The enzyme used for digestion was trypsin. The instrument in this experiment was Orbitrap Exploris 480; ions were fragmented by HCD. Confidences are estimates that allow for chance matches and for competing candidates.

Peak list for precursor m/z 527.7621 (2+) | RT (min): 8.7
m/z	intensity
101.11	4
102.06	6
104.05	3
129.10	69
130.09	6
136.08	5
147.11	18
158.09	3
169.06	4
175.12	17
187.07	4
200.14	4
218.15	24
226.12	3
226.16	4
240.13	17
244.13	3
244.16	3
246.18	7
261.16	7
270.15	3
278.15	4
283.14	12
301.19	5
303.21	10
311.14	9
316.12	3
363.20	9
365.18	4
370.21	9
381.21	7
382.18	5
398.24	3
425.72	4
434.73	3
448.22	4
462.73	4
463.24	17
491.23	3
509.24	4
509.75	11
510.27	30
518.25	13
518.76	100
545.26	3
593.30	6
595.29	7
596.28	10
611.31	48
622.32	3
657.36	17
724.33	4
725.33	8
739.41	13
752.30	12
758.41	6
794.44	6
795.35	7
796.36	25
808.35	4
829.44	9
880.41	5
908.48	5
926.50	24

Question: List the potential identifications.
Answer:
* EGEKTFSTR - 99%

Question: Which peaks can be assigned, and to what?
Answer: 175.12: y1, 363.20: y3, 510.27: y4, 611.31: y5, 739.41: y6, 370.21: y6²⁺, 434.73: y7²⁺, 463.24: y8²⁺, 187.07: b2, 316.12: b3, 545.26: b5, 880.41: b8, 158.09: y1-NH3, 593.30: y5-H2O, 425.72: y7-H2O²⁺, 169.06: b2-H2O, 102.06: a1, 518.76: precursor-H2O²⁺, 101.11: imm K
Apparently also in the isolation window: KPATPGLENK/2 at m/z 527.80, with 147.11: y1, 226.16: b2, 261.16: y2, 398.24: b4, 657.36: y6, 758.41: y7, 794.44: b8, 829.44: y8, 926.50: y9